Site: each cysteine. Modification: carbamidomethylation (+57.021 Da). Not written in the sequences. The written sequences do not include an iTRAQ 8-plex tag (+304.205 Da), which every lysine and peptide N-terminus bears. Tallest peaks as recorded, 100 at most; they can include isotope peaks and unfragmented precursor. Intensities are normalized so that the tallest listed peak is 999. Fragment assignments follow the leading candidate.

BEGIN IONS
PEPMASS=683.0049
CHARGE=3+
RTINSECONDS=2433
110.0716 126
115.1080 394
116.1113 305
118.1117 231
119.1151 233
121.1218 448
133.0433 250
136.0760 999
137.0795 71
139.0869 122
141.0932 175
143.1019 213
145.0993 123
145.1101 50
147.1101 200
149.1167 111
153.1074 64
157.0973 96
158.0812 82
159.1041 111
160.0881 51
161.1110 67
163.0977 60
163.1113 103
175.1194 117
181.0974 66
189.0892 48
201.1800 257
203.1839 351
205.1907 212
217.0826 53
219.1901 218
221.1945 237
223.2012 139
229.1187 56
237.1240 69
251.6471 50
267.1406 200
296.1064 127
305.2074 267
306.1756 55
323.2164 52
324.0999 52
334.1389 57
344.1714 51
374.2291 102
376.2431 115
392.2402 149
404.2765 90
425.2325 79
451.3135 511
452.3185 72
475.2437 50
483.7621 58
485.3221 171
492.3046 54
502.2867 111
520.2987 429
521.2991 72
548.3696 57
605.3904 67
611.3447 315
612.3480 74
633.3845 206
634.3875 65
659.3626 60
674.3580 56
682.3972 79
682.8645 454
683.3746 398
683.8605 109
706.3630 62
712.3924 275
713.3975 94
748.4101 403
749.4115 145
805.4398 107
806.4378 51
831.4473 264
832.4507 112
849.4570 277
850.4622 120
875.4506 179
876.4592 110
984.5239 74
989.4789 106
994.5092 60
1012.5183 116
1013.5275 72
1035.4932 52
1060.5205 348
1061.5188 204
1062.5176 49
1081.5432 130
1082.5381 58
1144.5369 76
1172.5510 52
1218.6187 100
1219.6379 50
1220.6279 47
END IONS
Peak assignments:
  451.3135 y1 +K
  611.3447 y2 +C
  306.1756 y2(2+)
  712.3924 y3 +T
  875.4506 y4 +Y
  1035.4932 y5 +C
  392.2402 b1 +S
  520.2987 b2 +Q
  633.3845 b3 +I
  748.4101 b4 +D
  849.4570 b5 +T
  1012.5183 b6 +Y
  1172.5510 b7 +C
  502.2867 b2-H2O
  831.4473 b5-H2O
  994.5092 b6-H2O
  492.3046 a2
  605.3904 a3
  984.5239 a6
  133.0433 C(cam) immonium
  136.0760 Y immonium
  115.1080 reporter
  116.1113 reporter
  118.1117 reporter
  119.1151 reporter
  121.1218 reporter
  137.0795 Y immonium+i
  452.3185 y1+i
  521.2991 b2+i
  612.3480 y2+i
  634.3875 b3+i
  713.3975 y3+i
  749.4115 b4+i
  832.4507 b5-H2O+i
  850.4622 b5+i
  876.4592 y4+i
  1013.5275 b6+i
Match: SQIDTYCYTCK
Est. probability: 0.99
Alternatives: n/a
Modified residues: only the fixed ones | Elemental formula: C74[13C]14H139N21[15N]2O28S2 | Theoretical neutral mass: 2046.0012 Da | Precursor mass error: -4.1 ppm | Intensity explained: 49% | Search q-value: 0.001 | Precursor neutral mass: 2045.993 Da | Order not shown by the fragments: none

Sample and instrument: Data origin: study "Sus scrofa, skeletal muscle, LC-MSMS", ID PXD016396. The sample analysed here came from Sus scrofa domesticus. Sample details: run type: fraction series; strain: Duroc x Landrace x Large White crossbred; material: longissimus dorsi skeletal muscle; multiplexed diets: control (1.31% lysine), lysine deficiency (0.83% lysine), lysine rescue, pooled reference; fraction: 12. Proteins were subjected to digestion with trypsin. Instrument and fragmentation method: Orbitrap Fusion, HCD.